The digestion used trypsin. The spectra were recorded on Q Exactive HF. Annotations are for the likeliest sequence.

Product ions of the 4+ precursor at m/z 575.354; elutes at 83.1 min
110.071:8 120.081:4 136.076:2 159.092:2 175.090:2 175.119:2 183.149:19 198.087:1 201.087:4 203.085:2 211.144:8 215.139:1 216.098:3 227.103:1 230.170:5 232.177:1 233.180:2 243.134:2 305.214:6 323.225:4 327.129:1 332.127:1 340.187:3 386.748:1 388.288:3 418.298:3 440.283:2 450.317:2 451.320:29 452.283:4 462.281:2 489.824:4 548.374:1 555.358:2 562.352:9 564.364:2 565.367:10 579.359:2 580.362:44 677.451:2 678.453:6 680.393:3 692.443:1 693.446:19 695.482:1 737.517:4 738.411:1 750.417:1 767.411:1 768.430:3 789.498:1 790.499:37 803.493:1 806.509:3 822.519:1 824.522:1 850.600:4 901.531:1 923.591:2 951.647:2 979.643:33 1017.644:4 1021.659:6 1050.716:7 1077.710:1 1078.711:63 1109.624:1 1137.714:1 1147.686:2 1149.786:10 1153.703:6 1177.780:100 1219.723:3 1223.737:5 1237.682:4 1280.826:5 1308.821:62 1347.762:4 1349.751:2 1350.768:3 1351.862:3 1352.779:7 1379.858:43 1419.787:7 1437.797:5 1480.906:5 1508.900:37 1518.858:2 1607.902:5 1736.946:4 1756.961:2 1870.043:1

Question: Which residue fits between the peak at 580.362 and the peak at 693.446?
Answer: Difference 113.084, in line with leucine or isoleucine (L/I) (residue mass 113.084).

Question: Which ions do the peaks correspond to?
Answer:
| m/z | ion |
|---|---|
| 451.320 | y1 |
| 580.362 | y2 |
| 693.446 | y3 |
| 790.499 | y4 |
| 737.517 | b1 |
| 850.600 | b2 |
| 979.643 | b3 |
| 1078.711 | b4 |
| 1177.780 | b5 |
| 1308.821 | b6 |
| 1379.858 | b7 |
| 1508.900 | b8 |
| 562.352 | y2-18 |
| 386.748 | y4-18^2+ |
| 901.531 | y5-18 |
| 951.647 | a3 |
| 1050.716 | a4 |
| 1149.786 | a5 |
| 1280.826 | a6 |
| 1351.862 | a7 |
| 1480.906 | a8 |
| 175.090 | int. MA-28 |
| 183.149 | int. PL-28 |
| 201.087 | int. AE |
| 203.085 | int. MA |
| 211.144 | int. PL |
| 215.139 | int. IE-28 |
| 227.103 | int. EP |
| 243.134 | int. IE |
| 332.127 | int. MAE |
| 340.187 | int. EPL |
| 305.214 | whole tag |

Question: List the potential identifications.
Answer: [+304.2071]-K[+304.2071]IEVVMAEPLEK[+304.2071]
Confidence in the match: 99%

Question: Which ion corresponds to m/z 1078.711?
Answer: Peak m/z 1078.711 -> b4: the first 4 residues (KIEV), charge 1+.

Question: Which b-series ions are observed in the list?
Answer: b1, b2, b3, b4, b5, b6, b7 and b8.

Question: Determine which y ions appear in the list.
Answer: y1, y2, y3 and y4.